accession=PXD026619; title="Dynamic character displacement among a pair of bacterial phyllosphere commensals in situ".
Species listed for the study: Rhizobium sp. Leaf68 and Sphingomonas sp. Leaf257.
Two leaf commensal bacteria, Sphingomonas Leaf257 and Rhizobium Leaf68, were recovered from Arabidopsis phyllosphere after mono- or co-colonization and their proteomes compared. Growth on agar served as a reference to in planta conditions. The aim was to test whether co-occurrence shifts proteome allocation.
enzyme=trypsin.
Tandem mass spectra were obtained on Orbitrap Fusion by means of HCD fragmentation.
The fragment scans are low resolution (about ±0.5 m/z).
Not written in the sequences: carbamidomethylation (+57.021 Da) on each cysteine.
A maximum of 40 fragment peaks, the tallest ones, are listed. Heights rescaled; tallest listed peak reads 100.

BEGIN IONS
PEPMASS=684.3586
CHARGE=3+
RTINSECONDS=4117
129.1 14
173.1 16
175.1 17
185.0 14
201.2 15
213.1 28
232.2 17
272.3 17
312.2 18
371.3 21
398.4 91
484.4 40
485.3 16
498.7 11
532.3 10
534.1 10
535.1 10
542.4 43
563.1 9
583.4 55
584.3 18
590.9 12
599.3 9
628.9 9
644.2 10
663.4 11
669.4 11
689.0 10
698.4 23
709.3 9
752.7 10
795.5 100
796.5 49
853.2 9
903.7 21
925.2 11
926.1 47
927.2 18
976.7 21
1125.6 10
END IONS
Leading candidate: VTIERPN(deam)GAEGMPDVIVPR
Certainty: 0.80
Competing matches: none found
Measured neutral mass: 2050.054 Da
Annotated peaks:
173.1 a2+
175.1 y1+
201.2 b2+
272.3 y2+
371.3 y3+
398.4 y7++
484.4 y4+
485.3 y4+ 13C
535.1 b10++
563.1 b11++
583.4 y5+
584.3 y5+ 13C
599.3 b5+
628.9 b12++
698.4 y6+
795.5 y7+
796.5 y7+ 13C
926.1 y17++
976.7 y18++
1125.6 b11+